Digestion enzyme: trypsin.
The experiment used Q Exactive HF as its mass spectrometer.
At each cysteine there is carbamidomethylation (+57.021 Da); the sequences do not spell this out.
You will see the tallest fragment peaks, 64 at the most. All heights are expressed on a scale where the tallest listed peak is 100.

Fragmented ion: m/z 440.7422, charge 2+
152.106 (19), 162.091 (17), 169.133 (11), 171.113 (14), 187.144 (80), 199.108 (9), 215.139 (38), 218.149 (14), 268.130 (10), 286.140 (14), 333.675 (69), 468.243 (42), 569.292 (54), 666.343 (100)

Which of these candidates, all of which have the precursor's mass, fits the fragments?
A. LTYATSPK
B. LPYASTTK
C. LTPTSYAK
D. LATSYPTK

Answer: C (LTPTSYAK).

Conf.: probable, 95%
Annotated peaks: 218.149 [y2 +AK] | 468.243 [y4 +SY] | 569.292 [y5 +T] | 666.343 [y6 +P] | 333.675 [y6(2+)] | 215.139 [b2 +LT] | 187.144 [a2] | 171.113 [int TP-CO] | 199.108 [int TP] | 268.130 [int PTS-H2O] | 286.140 [int PTS]